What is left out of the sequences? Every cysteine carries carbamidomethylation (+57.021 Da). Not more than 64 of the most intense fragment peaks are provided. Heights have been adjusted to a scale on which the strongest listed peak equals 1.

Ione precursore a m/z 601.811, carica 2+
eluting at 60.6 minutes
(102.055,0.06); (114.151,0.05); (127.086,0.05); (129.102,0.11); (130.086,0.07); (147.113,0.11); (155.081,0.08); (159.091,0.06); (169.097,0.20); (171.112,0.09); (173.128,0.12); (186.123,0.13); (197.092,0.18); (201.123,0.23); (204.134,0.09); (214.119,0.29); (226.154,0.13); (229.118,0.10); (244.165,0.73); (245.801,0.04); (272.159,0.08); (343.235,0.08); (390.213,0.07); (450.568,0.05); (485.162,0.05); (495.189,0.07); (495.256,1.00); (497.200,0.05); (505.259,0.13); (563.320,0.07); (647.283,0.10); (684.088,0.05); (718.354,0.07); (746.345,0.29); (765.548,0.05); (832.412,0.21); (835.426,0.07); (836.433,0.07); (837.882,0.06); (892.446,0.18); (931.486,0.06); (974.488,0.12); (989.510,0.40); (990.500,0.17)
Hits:
* VNPGGSQGYVPK [firm]
PTMs: none | Molecular formula: C53H83N15O17 | Theoretical neutral mass: 1201.6091 Da | Explained intensity: 58% | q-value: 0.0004 | Protein match: UDP-glucose 4,6-dehydratase (LOC112277341, A0A2K1IDV2) | Species: Physcomitrium patens | Measured neutral mass: 1201.607 Da
Ion assignments:
(102.055,0.06) ?; (114.151,0.05) ?; (127.086,0.05) internal-PG-CO; (129.102,0.11) y1-H2O; (130.086,0.07) y1-NH3; (147.113,0.11) y1; (155.081,0.08) internal-PG; (159.091,0.06) ?; (169.097,0.20) ?; (171.112,0.09) ?; (173.128,0.12) ?; (186.123,0.13) a2; (197.092,0.18) b2-NH3; (201.123,0.23) ?; (204.134,0.09) ?; (214.119,0.29) b2; (226.154,0.13) y2-H2O; (229.118,0.10) ?; (244.165,0.73) y2; (245.801,0.04) ?; (272.159,0.08) ?; (343.235,0.08) y3; (390.213,0.07) ?; (450.568,0.05) ?; (485.162,0.05) ?; (495.189,0.07) ?; (495.256,1.00) y10 2+; (497.200,0.05) ?; (505.259,0.13) ?; (563.320,0.07) y5; (647.283,0.10) ?; (684.088,0.05) ?; (718.354,0.07) ?; (746.345,0.29) ?; (765.548,0.05) ?; (832.412,0.21) ?; (835.426,0.07) y8; (836.433,0.07) y8 13C; (837.882,0.06) ?; (892.446,0.18) y9; (931.486,0.06) ?; (974.488,0.12) ?; (989.510,0.40) y10; (990.500,0.17) ?

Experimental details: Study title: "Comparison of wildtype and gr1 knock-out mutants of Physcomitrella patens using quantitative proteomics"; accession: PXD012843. The sample analysed here came from Physcomitrium patens. Experimental condition: material: protonema; treatment: high light; time: 1 h; mixed genotypes: wild type background (plastid roGFP2 sensor line) and gr1 knockout. enzyme=trypsin. Instrument: Q Exactive, HCD.